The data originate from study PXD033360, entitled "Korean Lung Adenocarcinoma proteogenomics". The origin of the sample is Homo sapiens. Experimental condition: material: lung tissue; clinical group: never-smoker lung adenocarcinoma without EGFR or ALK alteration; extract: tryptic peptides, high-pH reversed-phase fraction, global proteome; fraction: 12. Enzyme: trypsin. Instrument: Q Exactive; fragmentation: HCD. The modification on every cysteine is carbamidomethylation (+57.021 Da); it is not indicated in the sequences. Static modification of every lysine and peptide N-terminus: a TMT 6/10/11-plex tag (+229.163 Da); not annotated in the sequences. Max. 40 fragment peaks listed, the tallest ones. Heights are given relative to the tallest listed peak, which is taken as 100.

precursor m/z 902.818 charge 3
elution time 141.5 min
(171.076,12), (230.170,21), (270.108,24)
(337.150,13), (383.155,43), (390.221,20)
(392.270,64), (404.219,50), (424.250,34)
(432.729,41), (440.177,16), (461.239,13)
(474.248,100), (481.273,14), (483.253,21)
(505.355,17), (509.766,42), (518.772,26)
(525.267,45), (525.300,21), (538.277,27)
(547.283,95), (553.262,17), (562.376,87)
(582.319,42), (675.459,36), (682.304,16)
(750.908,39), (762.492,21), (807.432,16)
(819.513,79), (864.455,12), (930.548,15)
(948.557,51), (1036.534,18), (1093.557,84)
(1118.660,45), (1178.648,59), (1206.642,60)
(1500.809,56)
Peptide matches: unidentified